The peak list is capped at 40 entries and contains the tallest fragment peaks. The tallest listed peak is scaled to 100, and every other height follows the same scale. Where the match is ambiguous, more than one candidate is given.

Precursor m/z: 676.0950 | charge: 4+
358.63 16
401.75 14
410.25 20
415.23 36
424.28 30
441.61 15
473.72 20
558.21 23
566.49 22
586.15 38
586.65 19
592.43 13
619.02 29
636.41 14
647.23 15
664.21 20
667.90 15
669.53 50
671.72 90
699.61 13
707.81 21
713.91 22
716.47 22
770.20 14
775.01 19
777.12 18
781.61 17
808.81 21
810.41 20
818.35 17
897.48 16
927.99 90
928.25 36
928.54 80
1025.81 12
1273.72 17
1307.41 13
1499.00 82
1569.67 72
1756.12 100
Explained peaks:
1499.00,y12
1756.12,y14
586.15,y14 3+
927.99,y15 2+
647.23,b6
424.28,b8 2+
473.72,b9 2+
1025.81,b18 2+
716.47,b7-H2O or b13-H2O 2+
671.72,precursor-H2O 4+
Matches:
1) KTDMGNSLVWAFVLDQIMDKFDK	90%
Mods: none
Elemental formula: C122H189N29O36S2
Precursor mass error: +8.0 ppm
Matched intensity: 41%
Backbone bonds with an ion: 5 of 22
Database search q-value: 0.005
Protein's organism: Desulfonema magnum
Neutral mass: 2700.351 Da

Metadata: Source species: Desulfonema magnum str. Montpellier. Sample details: material: cells; medium: benzoate; extract: whole-cell lysate, in-solution tryptic digest (shotgun). Cleavage enzyme: trypsin. The data come from Bruker Daltonics amaZon series. The fragment scans are low resolution (about ±0.5 m/z).